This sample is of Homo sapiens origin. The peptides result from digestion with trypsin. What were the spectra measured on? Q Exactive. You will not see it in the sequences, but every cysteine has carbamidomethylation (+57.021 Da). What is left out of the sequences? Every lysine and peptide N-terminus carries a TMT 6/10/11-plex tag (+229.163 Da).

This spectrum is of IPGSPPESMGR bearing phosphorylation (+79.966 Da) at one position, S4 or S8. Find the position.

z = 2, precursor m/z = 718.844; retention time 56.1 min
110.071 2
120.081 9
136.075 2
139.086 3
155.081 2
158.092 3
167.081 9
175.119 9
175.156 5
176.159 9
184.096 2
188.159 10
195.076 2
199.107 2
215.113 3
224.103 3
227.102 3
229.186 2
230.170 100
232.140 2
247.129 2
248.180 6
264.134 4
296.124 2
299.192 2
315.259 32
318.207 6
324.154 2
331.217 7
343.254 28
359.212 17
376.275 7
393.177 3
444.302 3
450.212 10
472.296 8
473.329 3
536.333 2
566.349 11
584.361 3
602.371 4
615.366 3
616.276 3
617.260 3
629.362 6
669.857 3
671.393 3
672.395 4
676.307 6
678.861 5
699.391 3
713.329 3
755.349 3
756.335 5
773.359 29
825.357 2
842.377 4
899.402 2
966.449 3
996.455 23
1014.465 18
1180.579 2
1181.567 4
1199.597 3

y6+ at 676.307 and y7+ at 773.359 can be matched with the modification on S4, but not with it on S8. The residue carrying it is S4: IPGS(+79.97)PPESMGR.

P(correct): 0.99
Ions assigned: 175.119 [y1+], 232.140 [y2+], 450.212 [y4+], 676.307 [y6+], 773.359 [y7+], 343.254 [b1+], 158.092 [y1-NH3+], 215.113 [y2-NH3+], 755.349 [y7-H2O+], 756.335 [y7-NH3+], 842.377 [y8-H3PO4+], 899.402 [y9-H3PO4+], 996.455 [y10-H3PO4+], 566.349 [b4-H3PO4+], 315.259 [a1+], 669.857 [precursor-H3PO4++], 324.154 [internal-PPE], 230.170 [whole tag]